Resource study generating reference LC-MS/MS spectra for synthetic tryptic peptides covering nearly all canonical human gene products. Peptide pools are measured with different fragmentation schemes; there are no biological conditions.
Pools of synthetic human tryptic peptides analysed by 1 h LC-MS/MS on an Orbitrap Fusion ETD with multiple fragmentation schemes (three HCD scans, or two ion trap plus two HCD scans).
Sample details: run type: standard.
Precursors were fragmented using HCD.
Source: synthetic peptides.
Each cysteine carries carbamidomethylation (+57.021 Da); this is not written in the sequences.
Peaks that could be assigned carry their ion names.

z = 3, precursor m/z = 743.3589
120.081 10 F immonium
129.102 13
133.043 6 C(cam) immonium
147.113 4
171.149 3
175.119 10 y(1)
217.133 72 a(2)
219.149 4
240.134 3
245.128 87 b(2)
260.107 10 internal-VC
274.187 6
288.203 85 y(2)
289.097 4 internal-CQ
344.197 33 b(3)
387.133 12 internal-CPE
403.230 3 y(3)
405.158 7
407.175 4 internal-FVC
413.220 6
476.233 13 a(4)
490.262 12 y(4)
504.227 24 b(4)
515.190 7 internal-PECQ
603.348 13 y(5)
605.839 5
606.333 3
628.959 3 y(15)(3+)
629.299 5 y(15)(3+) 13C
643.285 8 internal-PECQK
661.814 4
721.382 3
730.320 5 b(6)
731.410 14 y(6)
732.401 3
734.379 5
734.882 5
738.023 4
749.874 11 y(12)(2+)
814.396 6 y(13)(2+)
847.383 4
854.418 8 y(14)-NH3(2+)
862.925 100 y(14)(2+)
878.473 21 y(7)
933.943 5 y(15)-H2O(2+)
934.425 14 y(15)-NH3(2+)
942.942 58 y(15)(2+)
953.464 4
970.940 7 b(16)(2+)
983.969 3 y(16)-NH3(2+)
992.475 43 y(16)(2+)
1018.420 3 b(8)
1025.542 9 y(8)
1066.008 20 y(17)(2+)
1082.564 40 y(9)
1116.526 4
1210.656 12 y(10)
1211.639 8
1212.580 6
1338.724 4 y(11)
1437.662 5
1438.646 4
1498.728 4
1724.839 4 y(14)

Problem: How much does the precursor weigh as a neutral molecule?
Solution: Take the m/z, subtract 1.00728, multiply what remains by 3, and you get 2227.055 Da.

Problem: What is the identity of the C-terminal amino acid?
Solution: It is arginine (R).

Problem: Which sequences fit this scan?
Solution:
1. PFVCPECQKGFFQISDLR | 99%